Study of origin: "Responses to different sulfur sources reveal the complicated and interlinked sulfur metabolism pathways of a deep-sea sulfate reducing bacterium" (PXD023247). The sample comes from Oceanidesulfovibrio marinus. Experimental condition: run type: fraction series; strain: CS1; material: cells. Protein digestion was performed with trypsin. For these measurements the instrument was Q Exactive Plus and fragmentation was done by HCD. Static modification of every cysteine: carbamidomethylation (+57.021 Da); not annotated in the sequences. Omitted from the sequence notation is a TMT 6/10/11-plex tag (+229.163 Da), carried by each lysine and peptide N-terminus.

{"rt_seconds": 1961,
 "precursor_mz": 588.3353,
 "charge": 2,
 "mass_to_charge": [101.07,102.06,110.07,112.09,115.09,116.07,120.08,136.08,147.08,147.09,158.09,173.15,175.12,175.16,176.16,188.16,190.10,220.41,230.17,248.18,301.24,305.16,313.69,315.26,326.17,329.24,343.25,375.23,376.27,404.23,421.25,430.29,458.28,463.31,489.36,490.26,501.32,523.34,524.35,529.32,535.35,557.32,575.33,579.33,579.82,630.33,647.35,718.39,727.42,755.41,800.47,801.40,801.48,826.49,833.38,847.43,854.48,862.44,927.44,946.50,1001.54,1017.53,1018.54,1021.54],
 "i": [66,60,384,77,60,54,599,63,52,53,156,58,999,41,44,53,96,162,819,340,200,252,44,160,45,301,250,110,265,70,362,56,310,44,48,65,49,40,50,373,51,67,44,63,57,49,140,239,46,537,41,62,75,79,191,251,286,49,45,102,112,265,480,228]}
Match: VEAPEVFR
Assignment confidence: 0.99
Alternatives: nothing close
Modifications: only the fixed ones | Formula: C51[13C]4H87N12[15N]O15 | Calculated mass: 1174.6549 Da | Precursor mass error: +1.0 ppm | Bonds covered: 6 of 7 | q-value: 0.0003 | Stretches of unproven order: P4-E5
Peak identities:
y1 175.12
y3 421.25
y5 647.35
y6 718.39
y7 847.43
b1 329.24
b2 458.28
b3 529.32
b5 755.41
b6 854.48
y1-NH3 158.09
y2-NH3 305.16
y3-NH3 404.23
y5-NH3 630.33
a1 301.24
a2 430.29
a3 501.32
a5 727.42
a6 826.49
precursor-H2O^2 579.33
precursor-NH3^2 579.82
int PEV 326.17
immonium E 102.06
immonium R-NH3 112.09
immonium F 120.08
whole tag 230.17